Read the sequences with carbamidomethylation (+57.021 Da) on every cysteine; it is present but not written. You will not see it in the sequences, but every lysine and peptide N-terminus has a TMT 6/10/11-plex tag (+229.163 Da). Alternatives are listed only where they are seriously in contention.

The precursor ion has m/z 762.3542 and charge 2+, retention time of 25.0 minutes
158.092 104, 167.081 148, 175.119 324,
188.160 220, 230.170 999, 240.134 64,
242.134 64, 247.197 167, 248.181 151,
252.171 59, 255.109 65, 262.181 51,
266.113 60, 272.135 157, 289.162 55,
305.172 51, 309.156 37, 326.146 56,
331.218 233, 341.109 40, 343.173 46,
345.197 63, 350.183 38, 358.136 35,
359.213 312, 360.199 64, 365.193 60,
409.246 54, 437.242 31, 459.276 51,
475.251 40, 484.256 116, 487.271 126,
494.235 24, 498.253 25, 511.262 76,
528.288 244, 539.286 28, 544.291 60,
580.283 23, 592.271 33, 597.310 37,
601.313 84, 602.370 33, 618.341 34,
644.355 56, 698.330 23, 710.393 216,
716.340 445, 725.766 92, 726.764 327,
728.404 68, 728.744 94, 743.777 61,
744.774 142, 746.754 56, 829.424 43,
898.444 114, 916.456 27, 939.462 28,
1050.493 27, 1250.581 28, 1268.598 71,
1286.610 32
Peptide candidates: {"EQGGDLS[+79.9663]PAANR": "confident, 99%"}
Modified residues: phosphorylation on S7
Monoisotopic mass: 1522.6980 Da
Error: -2.7 ppm
Explained intensity: 58%
Cleavages seen: 10 of 11
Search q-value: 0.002
Protein match: Serine/threonine-protein kinase 10 (STK10, O94804)
Location: 432-443
Organism: Homo sapiens
Residues whose order the peaks leave open: P8-A9
Fragment ions: 175.119 [y1], 289.162 [y2], 360.199 [y3], 528.288 [y5], 359.213 [b1], 487.271 [b2], 544.291 [b3], 601.313 [b4], 716.340 [b5], 829.424 [b6], 158.092 [y1-NH3], 272.135 [y2-NH3], 343.173 [y3-NH3], 511.262 [y5-NH3], 597.310 [y6-H3PO4], 710.393 [y7-H3PO4], 939.462 [y10-H3PO4], 698.330 [b5-H2O], 898.444 [b7-H3PO4], 331.218 [a1], 459.276 [a2], 240.134 [PAA internal], 358.136 [QGGD internal], 230.170 [cleaved tag]

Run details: The sample analysed here came from Homo sapiens. Urea lysis, TCEP/chloroacetamide, Lys-C/trypsin digestion, HLB desalting; TiO2 phosphopeptide enrichment; TMT6plex labelling, pooling, high-pH RP fractionation; nLC1000 with 50 cm EasySpray C18, 70 min gradient, Orbitrap Fusion Lumos DDA positive mode, HCD. Experimental condition: strain: SGBS; material: preadipocyte cells; extract: TiO2-enriched phosphopeptides; multiplexed conditions: control and GPR146 knockdown, 3 replicates each. Protease for the digest: trypsin. Spectra from Orbitrap Fusion Lumos, fragmentation method HCD.